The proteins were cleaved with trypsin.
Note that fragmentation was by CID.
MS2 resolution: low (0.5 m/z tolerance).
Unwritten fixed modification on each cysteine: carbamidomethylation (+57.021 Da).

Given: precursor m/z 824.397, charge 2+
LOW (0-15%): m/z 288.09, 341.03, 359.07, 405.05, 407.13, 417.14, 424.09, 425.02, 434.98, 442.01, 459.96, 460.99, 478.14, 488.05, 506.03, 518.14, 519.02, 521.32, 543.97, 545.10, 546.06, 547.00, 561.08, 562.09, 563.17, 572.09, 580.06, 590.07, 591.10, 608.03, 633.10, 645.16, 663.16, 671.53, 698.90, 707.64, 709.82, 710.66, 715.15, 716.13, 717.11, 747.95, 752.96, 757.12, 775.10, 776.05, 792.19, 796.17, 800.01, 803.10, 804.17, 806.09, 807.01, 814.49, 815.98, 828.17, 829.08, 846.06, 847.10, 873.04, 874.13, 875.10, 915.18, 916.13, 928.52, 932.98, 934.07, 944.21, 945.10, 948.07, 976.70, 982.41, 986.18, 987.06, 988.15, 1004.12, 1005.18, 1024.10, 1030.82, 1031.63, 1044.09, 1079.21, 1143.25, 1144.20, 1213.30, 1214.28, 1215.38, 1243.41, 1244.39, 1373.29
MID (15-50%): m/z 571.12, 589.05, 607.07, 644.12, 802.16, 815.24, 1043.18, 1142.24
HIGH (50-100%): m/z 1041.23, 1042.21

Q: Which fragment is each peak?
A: 644.12 is y6, 715.15 is y7, 802.16 is y8, 873.04 is y9, 944.21 is y10, 1041.23 is y11, 1142.24 is y12, 1213.30 is y13, 434.98 is b4, 506.03 is b5, 607.07 is b6, 775.10 is b8, 846.06 is b9, 932.98 is b10, 1004.12 is b11, 1243.41 is b14, 488.05 is b5-H2O, 589.05 is b6-H2O, 828.17 is b9-H2O, 915.18 is b10-H2O, 986.18 is b11-H2O, 815.24 is p-H2O++, 815.98 is p-NH3++, 590.07 is b6-H2O iso1, 608.03 is b6 iso1, 645.16 is y6 iso1, 716.13 is y7 iso1, 847.10 is b9 iso1, 874.13 is y9 iso1, 916.13 is b10-H2O iso1, 934.07 is b10 iso1, 945.10 is y10 iso1, 987.06 is b11-H2O iso1, 1005.18 is b11 iso1, 1042.21 is y11 iso1, 1143.25 is y12 iso1, 1214.28 is y13 iso1, 1244.39 is b14 iso1

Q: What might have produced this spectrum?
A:
- FSAEATPAASAPAAEEK (prob. 99%)